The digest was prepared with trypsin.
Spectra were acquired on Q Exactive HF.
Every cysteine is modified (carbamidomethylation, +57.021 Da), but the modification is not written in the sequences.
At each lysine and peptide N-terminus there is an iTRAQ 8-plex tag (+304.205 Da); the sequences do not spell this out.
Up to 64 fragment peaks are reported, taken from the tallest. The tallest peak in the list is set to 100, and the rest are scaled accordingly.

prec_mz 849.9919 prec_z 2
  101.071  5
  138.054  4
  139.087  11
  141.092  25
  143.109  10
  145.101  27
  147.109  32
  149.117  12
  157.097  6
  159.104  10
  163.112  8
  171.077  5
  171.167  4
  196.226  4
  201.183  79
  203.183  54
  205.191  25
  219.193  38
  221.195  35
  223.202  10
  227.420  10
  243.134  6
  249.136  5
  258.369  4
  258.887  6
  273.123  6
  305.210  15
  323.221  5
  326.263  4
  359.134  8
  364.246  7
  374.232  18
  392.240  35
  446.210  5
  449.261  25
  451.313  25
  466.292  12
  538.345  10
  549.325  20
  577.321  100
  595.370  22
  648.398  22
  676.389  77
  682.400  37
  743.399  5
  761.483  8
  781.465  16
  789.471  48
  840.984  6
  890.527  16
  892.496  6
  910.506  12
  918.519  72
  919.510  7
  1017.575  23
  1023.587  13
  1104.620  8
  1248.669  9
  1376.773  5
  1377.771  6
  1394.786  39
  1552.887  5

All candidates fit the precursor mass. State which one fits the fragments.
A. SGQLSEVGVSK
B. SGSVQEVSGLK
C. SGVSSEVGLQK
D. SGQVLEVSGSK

Best fit: D

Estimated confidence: 99%
Ions assigned: imm(Q) at 101.071, internal LE at 243.134, whole tag at 305.210, a1+ at 364.246, b1+ at 392.240, b2+ at 449.261, y1+ at 451.313, y2+ at 538.345, a3+ at 549.325, b3+ at 577.321, y3+ at 595.370, b4+ at 676.389, y4+ at 682.400, y5+ at 781.465, b5+ at 789.471, p-H2O++ at 840.984, y6-H2O+ at 892.496, y6+ at 910.506, b6+ at 918.519, b7+ at 1017.575, y7+ at 1023.587, b8+ at 1104.620, b10+ at 1248.669